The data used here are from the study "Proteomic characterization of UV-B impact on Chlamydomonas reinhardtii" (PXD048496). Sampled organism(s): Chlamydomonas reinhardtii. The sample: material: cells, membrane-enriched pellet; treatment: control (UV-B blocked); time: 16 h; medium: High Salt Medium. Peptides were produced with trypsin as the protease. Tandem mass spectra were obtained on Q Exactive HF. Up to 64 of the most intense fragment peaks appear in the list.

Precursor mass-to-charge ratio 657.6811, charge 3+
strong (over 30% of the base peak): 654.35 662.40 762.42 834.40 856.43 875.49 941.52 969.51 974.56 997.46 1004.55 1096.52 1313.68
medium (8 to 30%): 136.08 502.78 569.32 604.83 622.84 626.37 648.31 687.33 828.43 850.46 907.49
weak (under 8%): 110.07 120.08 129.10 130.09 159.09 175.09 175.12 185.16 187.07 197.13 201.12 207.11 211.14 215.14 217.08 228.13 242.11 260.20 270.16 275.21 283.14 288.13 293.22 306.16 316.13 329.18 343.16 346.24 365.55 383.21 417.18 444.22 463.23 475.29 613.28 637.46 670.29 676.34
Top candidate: KAQTEEFYVITWEAKK (confidence 99%)
Molecular formula: C92H139N21O27
Mass error: +3.3 ppm
Share of listed intensity explained: 46%
Backbone bonds with an ion: 8 of 15
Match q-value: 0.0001
Protein match: Photosystem I reaction center subunit II, chloroplastic (psaD, Q39615)
Position in protein: 77-92
Neutral mass: 1970.021 Da
Order not fixed by the main ion series: K1-E6, T11-W12
Assignments: 120.08 imm(F), 129.10 y1-H2O, 130.09 y1-NH3, 136.08 imm(Y), 159.09 imm(W), 197.13 int IT-H2O, 215.14 int IT, 275.21 y2, 288.13 int TW, 316.13 int WE, 346.24 y3, 417.18 int TWE, 475.29 y4, 569.32 y9²⁺, 670.29 b6-NH3, 687.33 b6, 762.42 y6, 834.40 b7, 875.49 y7, 974.56 y8, 997.46 b8, 1096.52 b9